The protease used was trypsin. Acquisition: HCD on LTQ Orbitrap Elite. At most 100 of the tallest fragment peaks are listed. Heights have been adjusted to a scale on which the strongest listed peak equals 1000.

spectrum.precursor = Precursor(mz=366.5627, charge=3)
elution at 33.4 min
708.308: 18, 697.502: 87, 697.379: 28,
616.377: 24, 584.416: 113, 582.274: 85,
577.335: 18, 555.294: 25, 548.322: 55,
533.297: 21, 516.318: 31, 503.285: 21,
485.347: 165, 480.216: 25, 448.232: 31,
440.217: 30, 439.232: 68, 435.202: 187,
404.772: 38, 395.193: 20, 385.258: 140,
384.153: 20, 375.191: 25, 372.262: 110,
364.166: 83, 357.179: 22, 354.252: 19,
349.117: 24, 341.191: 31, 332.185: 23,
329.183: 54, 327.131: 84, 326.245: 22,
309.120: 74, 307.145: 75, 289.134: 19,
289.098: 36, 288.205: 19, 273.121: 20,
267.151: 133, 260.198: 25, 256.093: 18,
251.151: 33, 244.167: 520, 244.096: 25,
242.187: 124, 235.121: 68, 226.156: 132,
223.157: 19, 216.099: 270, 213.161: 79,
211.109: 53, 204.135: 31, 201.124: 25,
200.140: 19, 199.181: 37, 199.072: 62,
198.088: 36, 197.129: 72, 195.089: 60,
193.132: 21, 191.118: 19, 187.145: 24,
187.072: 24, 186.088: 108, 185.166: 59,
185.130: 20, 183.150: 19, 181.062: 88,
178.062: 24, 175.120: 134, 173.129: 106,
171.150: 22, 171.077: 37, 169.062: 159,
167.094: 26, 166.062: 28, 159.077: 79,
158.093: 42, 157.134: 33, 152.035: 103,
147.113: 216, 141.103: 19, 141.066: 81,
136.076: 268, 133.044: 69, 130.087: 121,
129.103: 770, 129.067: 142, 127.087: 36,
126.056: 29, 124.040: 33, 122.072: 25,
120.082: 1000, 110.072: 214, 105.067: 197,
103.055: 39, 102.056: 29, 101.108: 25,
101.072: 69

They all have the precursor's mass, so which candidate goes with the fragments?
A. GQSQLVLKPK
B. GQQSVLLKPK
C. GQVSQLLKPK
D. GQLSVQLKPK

A
Matched b and y ions per candidate: 8 for A, 6 for B, 5 for C and 5 for D.

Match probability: 0.99
Annotated peaks: 129.103 y1-18, 244.167 y2, 147.113 y1, 485.347 y4, 169.062 b2-17, 226.156 y2-18, 130.087 y1-17, 584.416 y5, 372.262 y3, 186.088 b2, 697.502 y6, 101.072 imm(Q), 329.183 int SQL, 158.093 a2, 404.772 y7-17^2+, 101.108 imm(K), 326.245 int LVL, 273.121 b3, 384.153 b4-17, 354.252 y3-18, 256.093 b3-17